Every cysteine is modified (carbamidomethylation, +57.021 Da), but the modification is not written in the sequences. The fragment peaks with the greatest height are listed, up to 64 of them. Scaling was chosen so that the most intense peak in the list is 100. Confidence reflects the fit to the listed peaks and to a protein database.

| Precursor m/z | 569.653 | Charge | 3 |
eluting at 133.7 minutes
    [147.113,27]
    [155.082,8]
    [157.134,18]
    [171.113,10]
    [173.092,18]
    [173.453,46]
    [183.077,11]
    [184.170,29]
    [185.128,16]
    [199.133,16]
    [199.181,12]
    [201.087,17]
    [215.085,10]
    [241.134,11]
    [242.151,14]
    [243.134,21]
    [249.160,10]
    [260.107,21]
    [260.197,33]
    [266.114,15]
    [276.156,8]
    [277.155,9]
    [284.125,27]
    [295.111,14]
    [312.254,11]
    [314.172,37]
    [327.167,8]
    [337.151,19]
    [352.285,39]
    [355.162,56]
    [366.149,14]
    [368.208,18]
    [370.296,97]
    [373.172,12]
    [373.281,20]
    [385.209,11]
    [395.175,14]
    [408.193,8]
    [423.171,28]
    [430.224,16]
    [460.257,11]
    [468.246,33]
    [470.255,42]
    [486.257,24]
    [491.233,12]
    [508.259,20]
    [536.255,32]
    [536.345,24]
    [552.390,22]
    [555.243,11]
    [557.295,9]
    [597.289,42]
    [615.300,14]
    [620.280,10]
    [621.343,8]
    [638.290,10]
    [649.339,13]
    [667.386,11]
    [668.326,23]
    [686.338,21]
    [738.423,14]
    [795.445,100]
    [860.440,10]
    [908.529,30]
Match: EATALEAIIGAMYLLK
Estimated confidence: 0.99
Modified residues: none
Chemical formula: C78H131N17O23S
Calculated mass: 1705.9324 Da
Matched intensity: 57%
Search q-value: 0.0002
Neutral mass: 1705.937 Da
Peak annotations: 147.113 = y1; 260.197 = y2; 373.281 = y3; 536.345 = y4; 667.386 = y5; 738.423 = y6; 795.445 = y7; 908.529 = y8; 201.087 = b2; 373.172 = b4; 486.257 = b5; 615.300 = b6; 686.338 = b7; 183.077 = b2-18; 284.125 = b3-18; 355.162 = b4-18; 468.246 = b5-18; 597.289 = b6-18; 668.326 = b7-18; 173.092 = a2; 157.134 = internal AL-28; 171.113 = internal IG; 185.128 = internal AL; 242.151 = internal IGA; 243.134 = internal LE; 249.160 = internal YL-28; 260.107 = internal GAM; 277.155 = internal YL; 295.111 = internal MY; 314.172 = internal ALE; 366.149 = internal AMY; 385.209 = internal ALEA; 408.193 = internal MYL; 423.171 = internal GAMY

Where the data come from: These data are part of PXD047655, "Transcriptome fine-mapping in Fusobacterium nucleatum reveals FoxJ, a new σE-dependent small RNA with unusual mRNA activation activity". Organism: Fusobacterium nucleatum subsp. nucleatum ATCC 23726. The sample: strain: ATCC 23726; material: cells; genome: NZ_CP028109.1. Protease: trypsin. Fragment spectra were generated by HCD and measured on Orbitrap Fusion.